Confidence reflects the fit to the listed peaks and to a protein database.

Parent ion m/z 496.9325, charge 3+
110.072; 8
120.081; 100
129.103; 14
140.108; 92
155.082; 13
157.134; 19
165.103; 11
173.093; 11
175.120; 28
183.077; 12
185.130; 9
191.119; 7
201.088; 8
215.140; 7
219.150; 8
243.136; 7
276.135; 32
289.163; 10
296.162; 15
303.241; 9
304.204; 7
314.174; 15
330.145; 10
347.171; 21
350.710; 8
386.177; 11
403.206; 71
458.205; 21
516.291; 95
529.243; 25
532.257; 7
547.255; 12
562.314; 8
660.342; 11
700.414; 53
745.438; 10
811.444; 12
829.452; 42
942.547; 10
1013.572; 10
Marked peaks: 120.081: immonium F; 157.134: int(AL-CO); 173.093: a2; 175.120: y1; 183.077: b2-H2O; 185.130: int(AL); 201.088: b2; 215.140: int(LE-CO); 243.136: int(LE); 276.135: int(FQ); 289.163: y2; 296.162: int(EK(prop)-H2O); 314.174: int(EK(prop)); 330.145: b3-H2O; 347.171: int(AFQ); 350.710: y5++; 386.177: y3-NH3; 403.206: y3; 458.205: b4-H2O; 516.291: y4; 529.243: b5-H2O; 547.255: b5; 562.314: y9-H2O++; 660.342: b6; 700.414: y5; 811.444: y6-H2O; 829.452: y6; 942.547: y7; 1013.572: y8
Call: EAFQALEK(prop)LNNR
How sure: 0.90
Mods: propionylation on K8; Chemical formula: C65H105N19O21; Monoisotopic mass: 1487.7732 Da; Precursor mass error: +1.6 ppm; Matched intensity: 79%; Backbone bonds with an ion: 9 of 11; Source protein: Twinfilin-1 (TWF1, Q12792); Position in protein: 185-196; Neutral mass: 1487.776 Da

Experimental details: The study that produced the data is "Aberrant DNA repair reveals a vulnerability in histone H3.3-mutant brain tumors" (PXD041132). The biological material was derived from Homo sapiens. The digestion used trypsin. Tandem mass spectra were obtained on Q Exactive HF by means of HCD fragmentation.